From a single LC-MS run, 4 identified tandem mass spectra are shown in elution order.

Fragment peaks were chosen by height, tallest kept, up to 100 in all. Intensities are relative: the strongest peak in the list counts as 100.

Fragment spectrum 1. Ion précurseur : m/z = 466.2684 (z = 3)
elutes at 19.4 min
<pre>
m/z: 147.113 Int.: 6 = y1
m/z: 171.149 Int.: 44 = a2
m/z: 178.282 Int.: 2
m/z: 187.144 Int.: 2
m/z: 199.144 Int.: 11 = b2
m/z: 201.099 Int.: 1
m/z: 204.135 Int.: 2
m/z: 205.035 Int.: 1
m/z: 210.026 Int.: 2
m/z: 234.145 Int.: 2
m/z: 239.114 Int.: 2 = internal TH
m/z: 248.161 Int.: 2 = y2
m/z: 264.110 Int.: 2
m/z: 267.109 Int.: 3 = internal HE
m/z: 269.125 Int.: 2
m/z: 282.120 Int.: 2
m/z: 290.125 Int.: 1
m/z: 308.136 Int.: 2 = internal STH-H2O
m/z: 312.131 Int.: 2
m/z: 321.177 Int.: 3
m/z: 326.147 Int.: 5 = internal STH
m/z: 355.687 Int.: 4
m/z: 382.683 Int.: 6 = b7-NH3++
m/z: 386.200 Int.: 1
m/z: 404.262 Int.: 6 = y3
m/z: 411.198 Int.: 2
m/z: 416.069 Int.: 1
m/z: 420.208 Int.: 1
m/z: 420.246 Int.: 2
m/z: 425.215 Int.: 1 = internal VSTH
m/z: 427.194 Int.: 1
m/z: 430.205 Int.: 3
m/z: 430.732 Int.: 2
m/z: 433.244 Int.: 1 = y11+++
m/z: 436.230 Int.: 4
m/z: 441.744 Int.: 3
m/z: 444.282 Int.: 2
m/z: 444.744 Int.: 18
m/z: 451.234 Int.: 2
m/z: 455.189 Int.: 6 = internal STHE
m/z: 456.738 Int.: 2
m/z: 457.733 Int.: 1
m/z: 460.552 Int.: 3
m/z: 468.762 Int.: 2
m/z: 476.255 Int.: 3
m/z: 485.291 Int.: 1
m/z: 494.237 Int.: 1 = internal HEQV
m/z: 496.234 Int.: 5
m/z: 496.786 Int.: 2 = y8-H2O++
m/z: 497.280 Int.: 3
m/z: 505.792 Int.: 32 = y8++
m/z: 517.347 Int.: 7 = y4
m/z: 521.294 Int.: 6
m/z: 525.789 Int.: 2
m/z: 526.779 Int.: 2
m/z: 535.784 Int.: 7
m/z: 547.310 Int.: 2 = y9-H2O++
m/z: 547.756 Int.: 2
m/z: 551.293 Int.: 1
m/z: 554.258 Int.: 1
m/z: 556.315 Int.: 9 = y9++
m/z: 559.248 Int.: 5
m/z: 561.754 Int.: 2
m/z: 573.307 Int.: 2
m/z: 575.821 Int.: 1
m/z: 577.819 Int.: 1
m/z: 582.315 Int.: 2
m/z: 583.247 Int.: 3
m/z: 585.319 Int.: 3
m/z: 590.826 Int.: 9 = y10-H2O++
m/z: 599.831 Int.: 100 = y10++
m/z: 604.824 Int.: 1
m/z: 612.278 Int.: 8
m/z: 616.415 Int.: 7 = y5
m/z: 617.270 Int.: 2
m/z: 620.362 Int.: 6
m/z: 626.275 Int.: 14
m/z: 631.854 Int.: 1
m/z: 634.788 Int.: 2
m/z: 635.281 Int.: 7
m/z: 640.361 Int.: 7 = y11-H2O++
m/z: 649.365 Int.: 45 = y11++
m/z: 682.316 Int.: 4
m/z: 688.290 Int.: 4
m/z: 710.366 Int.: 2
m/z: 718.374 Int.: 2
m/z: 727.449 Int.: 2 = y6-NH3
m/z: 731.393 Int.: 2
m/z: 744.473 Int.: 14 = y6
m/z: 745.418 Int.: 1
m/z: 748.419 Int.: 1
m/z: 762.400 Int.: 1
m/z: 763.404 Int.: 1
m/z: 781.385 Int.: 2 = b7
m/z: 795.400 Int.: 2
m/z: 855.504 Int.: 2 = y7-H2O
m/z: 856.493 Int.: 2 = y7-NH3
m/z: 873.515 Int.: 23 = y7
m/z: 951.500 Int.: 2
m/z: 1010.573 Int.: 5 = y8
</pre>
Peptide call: VVSTHEQVLRTK
ID confidence: very strong
Chemical formula: C60H105N19O19 | Monoisotopic mass: 1395.7834 Da | Measured neutral mass: 1395.783 Da
Another precursor seems to contribute: RESGEEFRMEK, charge 3, m/z 466.55; its peaks: b4 430.21, b5 559.25, b6 688.29, y5 710.37

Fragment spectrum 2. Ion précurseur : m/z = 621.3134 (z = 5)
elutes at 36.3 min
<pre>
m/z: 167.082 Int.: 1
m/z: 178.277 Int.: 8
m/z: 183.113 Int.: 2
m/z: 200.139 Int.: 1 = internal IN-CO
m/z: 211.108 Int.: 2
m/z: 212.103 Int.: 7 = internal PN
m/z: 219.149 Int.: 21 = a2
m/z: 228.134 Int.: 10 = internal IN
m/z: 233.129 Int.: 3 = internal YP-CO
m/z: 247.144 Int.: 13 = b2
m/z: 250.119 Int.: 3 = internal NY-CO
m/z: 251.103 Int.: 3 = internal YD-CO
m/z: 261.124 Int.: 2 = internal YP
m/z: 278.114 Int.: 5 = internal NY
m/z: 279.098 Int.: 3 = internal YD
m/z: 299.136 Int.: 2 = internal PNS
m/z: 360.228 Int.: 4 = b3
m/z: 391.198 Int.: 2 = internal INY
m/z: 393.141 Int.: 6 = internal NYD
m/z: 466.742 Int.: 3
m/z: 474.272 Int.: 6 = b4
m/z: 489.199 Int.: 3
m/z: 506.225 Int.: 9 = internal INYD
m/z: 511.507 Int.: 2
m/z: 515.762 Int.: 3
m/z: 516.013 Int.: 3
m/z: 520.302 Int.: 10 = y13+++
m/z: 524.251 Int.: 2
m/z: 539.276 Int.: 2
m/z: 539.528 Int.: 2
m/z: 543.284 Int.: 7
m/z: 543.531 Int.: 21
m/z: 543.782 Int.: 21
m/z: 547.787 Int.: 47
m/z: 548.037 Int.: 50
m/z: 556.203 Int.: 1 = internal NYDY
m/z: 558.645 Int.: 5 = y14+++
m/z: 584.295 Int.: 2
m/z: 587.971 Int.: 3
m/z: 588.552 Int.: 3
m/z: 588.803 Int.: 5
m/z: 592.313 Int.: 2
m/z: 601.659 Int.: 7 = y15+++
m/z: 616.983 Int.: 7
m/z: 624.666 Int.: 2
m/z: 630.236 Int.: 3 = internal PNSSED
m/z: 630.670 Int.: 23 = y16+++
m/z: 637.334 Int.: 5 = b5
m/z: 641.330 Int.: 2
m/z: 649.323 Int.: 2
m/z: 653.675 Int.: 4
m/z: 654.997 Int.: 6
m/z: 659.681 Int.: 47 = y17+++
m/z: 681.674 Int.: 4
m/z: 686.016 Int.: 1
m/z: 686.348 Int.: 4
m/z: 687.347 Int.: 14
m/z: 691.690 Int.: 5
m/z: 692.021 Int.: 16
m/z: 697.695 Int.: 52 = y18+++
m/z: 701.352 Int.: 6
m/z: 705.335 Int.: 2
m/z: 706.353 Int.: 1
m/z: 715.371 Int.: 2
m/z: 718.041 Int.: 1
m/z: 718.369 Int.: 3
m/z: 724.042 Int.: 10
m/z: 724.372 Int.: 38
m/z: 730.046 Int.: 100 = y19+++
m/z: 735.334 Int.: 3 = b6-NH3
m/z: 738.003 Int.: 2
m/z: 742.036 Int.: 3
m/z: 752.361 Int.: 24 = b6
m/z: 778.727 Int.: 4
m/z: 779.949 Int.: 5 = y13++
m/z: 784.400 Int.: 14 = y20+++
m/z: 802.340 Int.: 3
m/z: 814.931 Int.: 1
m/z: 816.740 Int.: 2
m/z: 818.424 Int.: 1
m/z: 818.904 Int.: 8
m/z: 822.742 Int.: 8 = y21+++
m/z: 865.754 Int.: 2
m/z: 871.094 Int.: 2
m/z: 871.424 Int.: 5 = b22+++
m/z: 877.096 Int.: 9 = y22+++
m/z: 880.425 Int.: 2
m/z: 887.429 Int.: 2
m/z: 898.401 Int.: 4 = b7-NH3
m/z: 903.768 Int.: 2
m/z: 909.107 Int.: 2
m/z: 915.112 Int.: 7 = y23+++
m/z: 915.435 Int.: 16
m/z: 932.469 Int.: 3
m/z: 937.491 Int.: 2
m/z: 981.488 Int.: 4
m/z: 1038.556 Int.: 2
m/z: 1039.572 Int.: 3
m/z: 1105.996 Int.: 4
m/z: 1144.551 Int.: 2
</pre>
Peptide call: FVINYDYPNSSEDYIHRIGRTARSTK
ID confidence: strong
Chemical formula: C137H208N40O43 | Monoisotopic mass: 3101.5319 Da | Measured neutral mass: 3101.531 Da

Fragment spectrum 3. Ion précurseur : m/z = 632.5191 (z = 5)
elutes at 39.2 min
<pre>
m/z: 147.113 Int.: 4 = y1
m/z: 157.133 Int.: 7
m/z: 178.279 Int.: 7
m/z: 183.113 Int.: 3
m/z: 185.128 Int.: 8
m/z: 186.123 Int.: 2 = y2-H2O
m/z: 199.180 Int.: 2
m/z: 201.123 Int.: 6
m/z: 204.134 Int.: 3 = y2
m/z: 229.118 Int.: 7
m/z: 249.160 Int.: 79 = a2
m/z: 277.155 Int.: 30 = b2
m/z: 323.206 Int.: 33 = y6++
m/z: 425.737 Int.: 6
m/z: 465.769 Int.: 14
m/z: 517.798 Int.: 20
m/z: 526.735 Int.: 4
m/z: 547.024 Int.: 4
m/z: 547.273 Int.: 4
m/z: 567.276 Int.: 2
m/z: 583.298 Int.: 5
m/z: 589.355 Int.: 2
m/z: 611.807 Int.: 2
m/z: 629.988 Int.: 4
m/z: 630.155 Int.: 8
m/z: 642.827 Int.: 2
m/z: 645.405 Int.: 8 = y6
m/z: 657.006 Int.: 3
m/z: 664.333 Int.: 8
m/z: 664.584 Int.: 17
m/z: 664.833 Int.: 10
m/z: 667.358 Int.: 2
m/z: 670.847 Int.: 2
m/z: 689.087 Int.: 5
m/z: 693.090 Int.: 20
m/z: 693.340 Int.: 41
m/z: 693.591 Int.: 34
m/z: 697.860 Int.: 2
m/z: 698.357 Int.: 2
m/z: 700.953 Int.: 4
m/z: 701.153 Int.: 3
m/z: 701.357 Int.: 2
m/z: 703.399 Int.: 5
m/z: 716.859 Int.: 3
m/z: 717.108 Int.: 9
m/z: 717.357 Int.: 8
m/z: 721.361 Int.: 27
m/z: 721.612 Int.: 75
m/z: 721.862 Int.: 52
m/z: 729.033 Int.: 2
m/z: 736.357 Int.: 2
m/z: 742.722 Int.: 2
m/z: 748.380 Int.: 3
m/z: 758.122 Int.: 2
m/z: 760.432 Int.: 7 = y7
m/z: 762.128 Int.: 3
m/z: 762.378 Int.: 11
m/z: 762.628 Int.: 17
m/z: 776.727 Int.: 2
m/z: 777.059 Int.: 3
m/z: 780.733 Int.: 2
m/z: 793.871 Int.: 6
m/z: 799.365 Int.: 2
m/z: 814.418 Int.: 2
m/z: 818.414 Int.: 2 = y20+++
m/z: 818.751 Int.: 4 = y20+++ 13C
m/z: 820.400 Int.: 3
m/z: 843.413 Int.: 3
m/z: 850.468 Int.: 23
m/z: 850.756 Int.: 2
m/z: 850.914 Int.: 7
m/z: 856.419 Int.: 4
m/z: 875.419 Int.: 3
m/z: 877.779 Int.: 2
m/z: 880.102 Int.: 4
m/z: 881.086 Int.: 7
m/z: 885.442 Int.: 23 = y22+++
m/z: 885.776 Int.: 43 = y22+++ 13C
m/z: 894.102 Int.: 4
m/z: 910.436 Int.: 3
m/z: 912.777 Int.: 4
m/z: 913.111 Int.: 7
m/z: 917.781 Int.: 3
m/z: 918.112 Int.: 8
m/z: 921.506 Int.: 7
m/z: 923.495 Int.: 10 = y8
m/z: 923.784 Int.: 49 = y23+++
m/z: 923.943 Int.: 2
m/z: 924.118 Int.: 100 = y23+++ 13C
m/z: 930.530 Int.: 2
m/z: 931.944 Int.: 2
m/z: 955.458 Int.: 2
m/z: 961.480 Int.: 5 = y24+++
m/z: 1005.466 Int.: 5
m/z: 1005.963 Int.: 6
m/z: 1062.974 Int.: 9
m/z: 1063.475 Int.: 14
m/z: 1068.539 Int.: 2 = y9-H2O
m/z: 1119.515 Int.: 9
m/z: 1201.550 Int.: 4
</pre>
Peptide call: IYIDSNNNPERFLRENPYYDSRVVGK
ID confidence: strong
Chemical formula: C140H212N40O44 | Monoisotopic mass: 3157.5581 Da | Measured neutral mass: 3157.559 Da

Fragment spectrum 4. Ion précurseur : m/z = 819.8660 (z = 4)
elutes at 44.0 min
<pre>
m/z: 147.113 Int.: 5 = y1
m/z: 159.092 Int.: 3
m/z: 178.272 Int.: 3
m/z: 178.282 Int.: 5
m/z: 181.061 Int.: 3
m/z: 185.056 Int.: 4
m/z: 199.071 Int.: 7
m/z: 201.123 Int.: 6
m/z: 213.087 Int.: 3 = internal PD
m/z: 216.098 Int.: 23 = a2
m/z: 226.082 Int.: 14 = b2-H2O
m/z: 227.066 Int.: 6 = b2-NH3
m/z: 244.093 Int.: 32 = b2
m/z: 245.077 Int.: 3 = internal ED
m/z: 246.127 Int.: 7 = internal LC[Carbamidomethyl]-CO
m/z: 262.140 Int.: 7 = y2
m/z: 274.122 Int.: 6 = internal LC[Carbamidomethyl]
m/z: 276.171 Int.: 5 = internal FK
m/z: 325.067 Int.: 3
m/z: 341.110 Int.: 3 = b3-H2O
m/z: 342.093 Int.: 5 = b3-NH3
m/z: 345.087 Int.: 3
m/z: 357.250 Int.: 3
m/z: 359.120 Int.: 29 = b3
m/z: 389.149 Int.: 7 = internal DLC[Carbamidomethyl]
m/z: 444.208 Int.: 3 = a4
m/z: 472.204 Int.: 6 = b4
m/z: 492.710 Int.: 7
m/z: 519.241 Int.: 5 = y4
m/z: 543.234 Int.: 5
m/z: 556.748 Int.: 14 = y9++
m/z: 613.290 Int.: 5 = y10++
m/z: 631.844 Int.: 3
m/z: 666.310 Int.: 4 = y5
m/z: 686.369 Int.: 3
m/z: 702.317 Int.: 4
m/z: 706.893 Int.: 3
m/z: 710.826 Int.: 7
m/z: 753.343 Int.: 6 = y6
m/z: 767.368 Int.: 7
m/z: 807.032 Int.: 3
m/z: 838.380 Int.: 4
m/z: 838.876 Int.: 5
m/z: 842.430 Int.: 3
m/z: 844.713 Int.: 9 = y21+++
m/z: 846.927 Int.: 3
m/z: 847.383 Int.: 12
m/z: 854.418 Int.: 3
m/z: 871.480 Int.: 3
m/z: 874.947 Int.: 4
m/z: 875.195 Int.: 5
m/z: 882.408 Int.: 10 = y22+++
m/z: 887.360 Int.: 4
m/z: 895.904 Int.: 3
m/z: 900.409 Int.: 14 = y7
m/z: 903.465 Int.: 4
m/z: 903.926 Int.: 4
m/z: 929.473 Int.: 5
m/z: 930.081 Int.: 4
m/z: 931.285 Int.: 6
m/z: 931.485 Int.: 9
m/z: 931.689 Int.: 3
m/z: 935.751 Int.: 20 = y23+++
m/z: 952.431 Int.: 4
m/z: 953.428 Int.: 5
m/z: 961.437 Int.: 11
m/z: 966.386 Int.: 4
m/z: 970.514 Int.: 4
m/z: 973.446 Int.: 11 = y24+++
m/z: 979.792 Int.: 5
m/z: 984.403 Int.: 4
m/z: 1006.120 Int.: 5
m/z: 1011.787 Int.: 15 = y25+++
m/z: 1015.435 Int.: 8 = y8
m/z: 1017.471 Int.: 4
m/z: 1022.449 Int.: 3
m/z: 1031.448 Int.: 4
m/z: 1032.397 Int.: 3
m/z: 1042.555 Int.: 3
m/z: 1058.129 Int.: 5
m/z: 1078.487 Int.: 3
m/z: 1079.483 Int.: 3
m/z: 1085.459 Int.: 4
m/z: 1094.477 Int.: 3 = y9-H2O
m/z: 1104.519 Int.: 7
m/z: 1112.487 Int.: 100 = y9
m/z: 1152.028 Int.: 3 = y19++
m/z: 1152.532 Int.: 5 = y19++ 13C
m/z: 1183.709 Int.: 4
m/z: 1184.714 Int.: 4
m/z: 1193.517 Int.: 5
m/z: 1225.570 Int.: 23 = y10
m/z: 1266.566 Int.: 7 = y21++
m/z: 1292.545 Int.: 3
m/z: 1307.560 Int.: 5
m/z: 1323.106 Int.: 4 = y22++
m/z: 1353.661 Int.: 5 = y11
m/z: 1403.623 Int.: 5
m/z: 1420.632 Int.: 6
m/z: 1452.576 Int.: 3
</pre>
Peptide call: NEDLC[Carbamidomethyl]LNDSNSRDENFKLPDFSFQEDK
ID confidence: very strong
Chemical formula: C138H206N38O53S | Monoisotopic mass: 3275.4313 Da | From protein: Zinc finger FYVE domain-containing protein 16 (ZFYVE16, Q7Z3T8) | Location: 309-335 | Protein's organism: Homo sapiens | Measured neutral mass: 3275.435 Da

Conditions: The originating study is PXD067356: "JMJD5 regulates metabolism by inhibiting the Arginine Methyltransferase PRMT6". Species in the dataset: Homo sapiens and Mus musculus. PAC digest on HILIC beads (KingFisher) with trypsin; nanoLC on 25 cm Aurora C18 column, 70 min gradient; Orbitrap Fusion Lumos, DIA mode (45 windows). Experimental condition: genotype: JMJD5 catalytically dead mutant. The protease here was trypsin. Spectra were recorded on Orbitrap Fusion Lumos using HCD fragmentation.